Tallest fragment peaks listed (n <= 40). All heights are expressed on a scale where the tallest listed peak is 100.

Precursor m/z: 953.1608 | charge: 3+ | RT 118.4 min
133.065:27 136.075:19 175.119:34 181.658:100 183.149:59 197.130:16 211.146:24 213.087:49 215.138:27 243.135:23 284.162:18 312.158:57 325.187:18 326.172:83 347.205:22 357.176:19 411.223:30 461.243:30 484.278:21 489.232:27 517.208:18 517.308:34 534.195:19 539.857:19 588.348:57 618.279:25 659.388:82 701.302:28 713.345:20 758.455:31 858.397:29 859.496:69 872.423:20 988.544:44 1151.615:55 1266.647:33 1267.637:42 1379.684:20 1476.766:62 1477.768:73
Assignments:
m/z 175.119: y1
m/z 347.205: y3
m/z 517.308: y5
m/z 588.348: y6
m/z 659.388: y7
m/z 758.455: y8
m/z 859.496: y9
m/z 988.544: y10
m/z 1151.615: y11
m/z 1266.647: y12
m/z 1476.766: y14
m/z 243.135: b2
m/z 484.278: b5
m/z 858.397: b8
m/z 215.138: a2
m/z 183.149: internal-LP-CO
m/z 197.130: internal-VP
m/z 211.146: internal-LP
m/z 213.087: internal-PD
m/z 312.158: internal-PDV
m/z 326.172: internal-LPD
m/z 357.176: internal-NEL
m/z 411.223: internal-PDVV
m/z 489.232: internal-PLDY
m/z 618.279: internal-PLDYE
m/z 136.075: Imm-Y
m/z 1477.768: y14 M+1
Putative peptide: ELVAAMNELPDVVPLDYETVAAAVTAR [99%]
PTMs: none; Molecular formula: C126H205N31O42S; Theoretical neutral mass: 2856.4579 Da; Precursor mass error: +0.9 ppm; Share of listed intensity explained: 75%; Backbone bonds with an ion: 14 of 26; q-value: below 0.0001; From protein: KsdD-like steroid dehydrogenase Rv0785 (Rv0785, P71838); Location: 416-442; Organism: Mycobacterium tuberculosis

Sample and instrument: Species of origin: Mycobacterium tuberculosis H37Rv. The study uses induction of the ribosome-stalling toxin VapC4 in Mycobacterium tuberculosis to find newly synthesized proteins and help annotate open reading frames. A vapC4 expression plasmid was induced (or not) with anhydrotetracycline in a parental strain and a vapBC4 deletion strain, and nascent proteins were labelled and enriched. Peptides were produced with trypsin as the protease. What were the spectra measured on? Orbitrap Eclipse.